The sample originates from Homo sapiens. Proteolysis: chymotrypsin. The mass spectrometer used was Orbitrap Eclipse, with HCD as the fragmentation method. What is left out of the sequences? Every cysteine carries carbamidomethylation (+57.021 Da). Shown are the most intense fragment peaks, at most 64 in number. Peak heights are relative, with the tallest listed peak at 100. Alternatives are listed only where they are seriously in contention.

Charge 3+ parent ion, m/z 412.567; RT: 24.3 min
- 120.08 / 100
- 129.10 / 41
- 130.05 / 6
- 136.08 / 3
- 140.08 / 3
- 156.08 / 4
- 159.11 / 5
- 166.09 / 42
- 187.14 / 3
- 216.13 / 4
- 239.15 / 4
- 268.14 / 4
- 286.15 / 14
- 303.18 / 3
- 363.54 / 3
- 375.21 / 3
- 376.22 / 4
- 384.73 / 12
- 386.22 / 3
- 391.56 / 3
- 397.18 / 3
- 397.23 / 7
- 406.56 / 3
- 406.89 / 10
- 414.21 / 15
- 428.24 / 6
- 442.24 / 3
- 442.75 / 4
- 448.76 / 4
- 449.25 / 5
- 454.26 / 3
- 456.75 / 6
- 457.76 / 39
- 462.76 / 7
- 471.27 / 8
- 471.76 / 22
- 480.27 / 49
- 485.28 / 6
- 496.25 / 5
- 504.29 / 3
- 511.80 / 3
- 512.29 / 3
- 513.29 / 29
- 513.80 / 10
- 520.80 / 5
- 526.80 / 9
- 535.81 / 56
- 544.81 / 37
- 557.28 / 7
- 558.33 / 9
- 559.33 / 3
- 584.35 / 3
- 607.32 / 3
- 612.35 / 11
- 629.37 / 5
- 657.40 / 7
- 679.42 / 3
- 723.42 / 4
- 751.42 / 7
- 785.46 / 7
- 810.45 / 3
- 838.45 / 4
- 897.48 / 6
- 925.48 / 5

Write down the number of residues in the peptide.
10 residues in total.

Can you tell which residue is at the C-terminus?
F (phenylalanine).

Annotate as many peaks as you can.
* 120.08 = F immonium
* 130.05 = b1
* 166.09 = y1
* 216.13 = internal SK
* 268.14 = b2-18
* 286.15 = b2
* 376.22 = b6-17^2
* 384.73 = b6^2
* 386.22 = a3
* 397.18 = b3-17
* 406.56 = parent-18^3
* 406.89 = parent-17^3
* 414.21 = b3
* 428.24 = b7^2
* 471.76 = b8^2
* 496.25 = b4-17
* 526.80 = b9-18^2
* 535.81 = b9^2
* 584.35 = a5
* 607.32 = y5-17
* 612.35 = b5
* 723.42 = y6
* 751.42 = b6-17
* 838.45 = b7-17
* 925.48 = b8-17

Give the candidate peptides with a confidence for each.
(ac)-SRQVVRSSKF
Est. probability: 99%

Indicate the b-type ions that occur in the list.
b1, b2, b3, b5, b6, b7, b8 and b9.

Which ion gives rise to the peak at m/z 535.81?
Ion: b9^2. m/z: 535.81. Corresponds to the first 9 residues (SRQVVRSSK), charge 2+.